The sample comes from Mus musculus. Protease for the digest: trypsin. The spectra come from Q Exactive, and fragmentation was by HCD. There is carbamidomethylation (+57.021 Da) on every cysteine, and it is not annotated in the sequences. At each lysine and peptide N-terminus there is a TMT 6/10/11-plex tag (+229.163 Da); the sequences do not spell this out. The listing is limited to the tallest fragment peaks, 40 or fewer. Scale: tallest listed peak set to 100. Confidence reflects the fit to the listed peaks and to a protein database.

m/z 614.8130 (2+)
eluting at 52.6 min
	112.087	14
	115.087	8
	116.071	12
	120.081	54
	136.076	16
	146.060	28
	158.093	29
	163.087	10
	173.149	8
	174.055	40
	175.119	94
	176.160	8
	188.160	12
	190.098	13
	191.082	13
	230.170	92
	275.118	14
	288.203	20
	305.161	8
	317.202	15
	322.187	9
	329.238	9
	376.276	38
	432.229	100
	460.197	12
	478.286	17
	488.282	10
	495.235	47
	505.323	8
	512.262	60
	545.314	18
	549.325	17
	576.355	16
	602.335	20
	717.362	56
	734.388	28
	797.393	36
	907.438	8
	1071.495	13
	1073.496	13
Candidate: SDIGDW[Trp->Kynurenin]FR (90%)
PTMs: oxidation to kynurenine on W6; Chemical formula: C52[13C]4H82N13[15N]O17; Share of listed intensity explained: 63%; Source protein: Derlin-1 (Derl1, Q99J56); Location: 2-9; Protein's organism: Mus musculus
Identified fragments:
112.087: imm(R-NH3)
120.081: imm(F)
158.093: y1-NH3
175.119: y1
230.170: cleaved tag
305.161: y2-NH3
317.202: b1
322.187: y2
432.229: b2
495.235: y3-NH3
512.262: y3
545.314: b3
602.335: b4
717.362: b5
797.393: y6
907.438: b6